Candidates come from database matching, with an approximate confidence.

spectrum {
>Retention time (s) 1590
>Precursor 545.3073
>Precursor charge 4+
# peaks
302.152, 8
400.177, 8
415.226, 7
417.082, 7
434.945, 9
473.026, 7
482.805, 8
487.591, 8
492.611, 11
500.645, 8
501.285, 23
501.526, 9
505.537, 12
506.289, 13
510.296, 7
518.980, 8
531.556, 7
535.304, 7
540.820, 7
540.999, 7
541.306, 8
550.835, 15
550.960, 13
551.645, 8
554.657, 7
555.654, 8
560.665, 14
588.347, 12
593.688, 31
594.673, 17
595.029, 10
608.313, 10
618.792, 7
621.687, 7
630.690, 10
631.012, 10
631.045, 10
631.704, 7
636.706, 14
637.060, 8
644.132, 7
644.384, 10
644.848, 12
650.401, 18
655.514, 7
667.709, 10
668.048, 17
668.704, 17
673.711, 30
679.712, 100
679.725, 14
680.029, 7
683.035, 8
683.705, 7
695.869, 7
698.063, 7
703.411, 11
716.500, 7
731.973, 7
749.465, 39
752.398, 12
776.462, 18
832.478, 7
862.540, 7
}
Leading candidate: [+42.0106]-VEEVQKHSVHTLVFRSLK
How sure: almost certain
Mods: acetylation on the N-terminus
Molecular formula: C98H160N28O28
Calculated mass: 2177.1957 Da
Precursor error: +2.0 ppm
Matched intensity: 35%
Bond coverage: 9 of 17
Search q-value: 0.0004
Source protein: Pleiotropic regulator 1 (Plrg1, Q922V4)
Taxon: Mus musculus
Neutral mass: 2177.200 Da
Order not fixed by the main ion series: K6-V9, T11-L12, F14-K18
Annotation: 400.177 is b3, 550.835 is y9^2, 560.665 is y14^3, 593.688 is y15^3, 608.313 is b10^2, 636.706 is y16^3, 650.401 is y5, 679.712 is y17^3, 703.411 is y12-H2O^2, 749.465 is y6, 776.462 is y13^2

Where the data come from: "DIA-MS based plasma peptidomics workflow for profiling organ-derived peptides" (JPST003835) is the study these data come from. Sample organism: Mus musculus. Experimental condition: material: liver; extract: endogenous peptide extract. There was no protease digestion in this experiment. Note that the instrument was timsTOF HT.